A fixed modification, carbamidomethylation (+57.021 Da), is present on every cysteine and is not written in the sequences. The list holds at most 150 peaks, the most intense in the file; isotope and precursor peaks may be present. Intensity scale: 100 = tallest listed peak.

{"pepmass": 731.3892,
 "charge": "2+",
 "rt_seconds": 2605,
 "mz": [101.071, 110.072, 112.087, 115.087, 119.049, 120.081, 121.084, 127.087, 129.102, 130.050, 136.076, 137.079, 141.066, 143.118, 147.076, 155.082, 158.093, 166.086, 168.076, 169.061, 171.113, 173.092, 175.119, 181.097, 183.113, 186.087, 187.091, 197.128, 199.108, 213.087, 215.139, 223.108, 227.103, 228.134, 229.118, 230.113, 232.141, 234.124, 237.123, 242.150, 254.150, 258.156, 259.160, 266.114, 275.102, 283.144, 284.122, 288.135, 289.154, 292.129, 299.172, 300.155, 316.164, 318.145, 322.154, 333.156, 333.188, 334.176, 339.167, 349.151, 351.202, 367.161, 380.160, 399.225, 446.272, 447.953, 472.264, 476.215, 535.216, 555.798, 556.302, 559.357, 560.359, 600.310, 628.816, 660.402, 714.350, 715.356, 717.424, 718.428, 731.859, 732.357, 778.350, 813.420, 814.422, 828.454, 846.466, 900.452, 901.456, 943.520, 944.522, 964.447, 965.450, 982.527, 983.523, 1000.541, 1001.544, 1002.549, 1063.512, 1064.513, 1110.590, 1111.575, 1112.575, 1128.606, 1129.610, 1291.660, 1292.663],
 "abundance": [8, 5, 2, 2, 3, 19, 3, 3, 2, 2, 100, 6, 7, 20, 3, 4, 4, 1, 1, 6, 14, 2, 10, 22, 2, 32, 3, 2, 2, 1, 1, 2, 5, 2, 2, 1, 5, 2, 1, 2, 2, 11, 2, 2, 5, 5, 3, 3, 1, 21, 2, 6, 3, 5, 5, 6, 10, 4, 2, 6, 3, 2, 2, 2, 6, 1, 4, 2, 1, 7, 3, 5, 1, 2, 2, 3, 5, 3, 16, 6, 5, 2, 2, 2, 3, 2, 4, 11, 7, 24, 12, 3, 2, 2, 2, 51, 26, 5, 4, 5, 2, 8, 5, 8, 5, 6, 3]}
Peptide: AVYQGPEGTIITGR (almost certain, 99%)
Mods: none
Elemental formula: C64H104N18O21
Bond coverage: 12 of 13
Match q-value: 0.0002
Protein match: Penicillin V acylase. Cysteine peptidase. MEROPS family C59 (Synpcc7942_2150, Q31L89)
Neutral mass: 1460.764 Da
Residues whose order the peaks leave open: A1-V2
Matched peaks: immonium Q (101.07), immonium R-NH3 (112.09), int. GP-CO (127.09), immonium Y (136.08), immonium Y 13C (137.08), a2 (143.12), int. GP (155.08), y1-NH3 (158.09), b2 (171.11), y1 (175.12), int. QG (186.09), int. QG 13C (187.09), int. TI-H2O (197.13), int. PE-CO (199.11), int. TI (215.14), int. PE (227.10), y2 (232.14), int. GPE-H2O (266.11), int. GPE (284.12), int. YQ (292.13), b3-H2O (316.16), y3 (333.19), b3 (334.18), int. YQG (349.15), y4 (446.27), y9^2 (472.26), y11-H2O^2 (555.80), y11-H2O^2 13C (556.30), y5 (559.36), y5 13C (560.36), y6 (660.40), y7 (717.42), y7 13C (718.43), y8-H2O (828.45), y8 (846.47), y9 (943.52), y9 13C (944.52), y10-H2O (982.53), y10-NH3 (983.52), y10 (1000.54), y10 13C (1001.54), y10 13C2 (1002.55), y11-H2O (1110.59), b11-H2O (1111.58), b11-H2O 13C (1112.58), y11 (1128.61), y11 13C (1129.61), y12 (1291.66), y12 13C (1292.66)

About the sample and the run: Sample from Synechococcus elongatus PCC 7942 = FACHB-805. Conditions of this sample: strain: PCC 7942; material: isolated thylakoid membranes; genotype: wild type; medium: BG11; treatment: growth light (40 µmol photons m-2 s-1); time: 14 days. The enzyme used for digestion was trypsin. Acquisition instrument: Q Exactive.